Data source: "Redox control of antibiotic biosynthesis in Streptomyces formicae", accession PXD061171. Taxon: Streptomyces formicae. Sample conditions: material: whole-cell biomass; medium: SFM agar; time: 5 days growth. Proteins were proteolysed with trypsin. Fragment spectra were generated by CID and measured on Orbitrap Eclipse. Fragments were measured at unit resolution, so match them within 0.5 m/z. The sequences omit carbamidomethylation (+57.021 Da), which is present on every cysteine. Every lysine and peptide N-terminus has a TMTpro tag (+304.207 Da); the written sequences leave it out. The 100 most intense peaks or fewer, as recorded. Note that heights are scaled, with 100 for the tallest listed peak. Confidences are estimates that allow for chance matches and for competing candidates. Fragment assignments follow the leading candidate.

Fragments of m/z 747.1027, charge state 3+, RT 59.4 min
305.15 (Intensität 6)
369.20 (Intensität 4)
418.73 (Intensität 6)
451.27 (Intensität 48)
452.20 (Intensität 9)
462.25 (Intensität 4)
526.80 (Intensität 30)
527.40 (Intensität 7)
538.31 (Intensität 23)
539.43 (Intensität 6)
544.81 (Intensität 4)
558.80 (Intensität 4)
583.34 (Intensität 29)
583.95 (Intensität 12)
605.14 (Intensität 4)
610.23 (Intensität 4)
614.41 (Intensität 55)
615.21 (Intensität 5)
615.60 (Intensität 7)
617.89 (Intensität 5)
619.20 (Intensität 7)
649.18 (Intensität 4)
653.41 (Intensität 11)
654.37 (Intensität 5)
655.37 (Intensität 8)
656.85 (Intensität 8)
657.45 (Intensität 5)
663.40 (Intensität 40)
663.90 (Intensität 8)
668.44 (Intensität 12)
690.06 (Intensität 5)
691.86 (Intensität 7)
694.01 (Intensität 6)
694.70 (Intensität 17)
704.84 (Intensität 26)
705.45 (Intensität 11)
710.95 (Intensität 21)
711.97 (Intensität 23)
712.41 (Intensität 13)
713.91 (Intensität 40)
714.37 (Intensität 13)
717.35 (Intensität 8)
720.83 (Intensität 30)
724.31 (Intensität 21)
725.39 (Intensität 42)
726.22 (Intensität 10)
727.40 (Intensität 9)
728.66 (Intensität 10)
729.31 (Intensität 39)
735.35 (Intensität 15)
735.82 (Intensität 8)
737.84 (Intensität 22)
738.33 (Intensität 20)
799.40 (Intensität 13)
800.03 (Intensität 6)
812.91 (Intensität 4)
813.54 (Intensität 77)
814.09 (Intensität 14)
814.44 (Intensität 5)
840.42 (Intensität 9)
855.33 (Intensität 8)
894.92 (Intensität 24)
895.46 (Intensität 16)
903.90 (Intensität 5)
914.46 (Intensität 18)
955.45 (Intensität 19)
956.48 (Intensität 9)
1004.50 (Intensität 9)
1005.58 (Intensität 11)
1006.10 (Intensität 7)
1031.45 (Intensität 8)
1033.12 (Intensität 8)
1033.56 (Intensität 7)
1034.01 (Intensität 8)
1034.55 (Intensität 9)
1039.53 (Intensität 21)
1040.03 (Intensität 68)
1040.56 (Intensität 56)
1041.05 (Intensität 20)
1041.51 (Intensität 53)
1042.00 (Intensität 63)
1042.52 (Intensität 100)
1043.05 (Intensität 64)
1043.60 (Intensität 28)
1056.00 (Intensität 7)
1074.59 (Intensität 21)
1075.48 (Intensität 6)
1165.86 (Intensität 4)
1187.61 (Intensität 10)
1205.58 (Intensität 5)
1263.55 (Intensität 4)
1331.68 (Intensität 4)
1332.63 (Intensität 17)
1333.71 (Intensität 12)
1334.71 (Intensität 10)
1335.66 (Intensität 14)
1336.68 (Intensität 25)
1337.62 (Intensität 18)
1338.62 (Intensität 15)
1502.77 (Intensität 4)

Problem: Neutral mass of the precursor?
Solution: Result 2238.286 Da; calc: (m/z − 1.00728) × 3.

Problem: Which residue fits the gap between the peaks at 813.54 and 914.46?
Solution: The peaks are 100.92 apart, matching threonine (T) with residue mass 101.05.

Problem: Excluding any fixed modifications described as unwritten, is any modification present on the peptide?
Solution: The answer is no.

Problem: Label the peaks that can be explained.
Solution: y1 +K 451.27, y2 +Y 614.41, y4 +AQ 813.54, y5 +T 914.46, y6 +C 1074.59, y7 +I 1187.61, y10 +VSE 1502.77, b4^2 526.80, b5 +I 1165.86, b5^2 583.34, b6^2 +C 663.40, b7^2 +T 713.91, b10^2 +AQY 894.92, y1 isotope 452.20, y6 isotope 1075.48

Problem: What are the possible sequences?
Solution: KVSEICTAQYK
Assignment confidence: 0.99

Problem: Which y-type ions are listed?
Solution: y1, y2, y4, y5, y6, y7 and y10.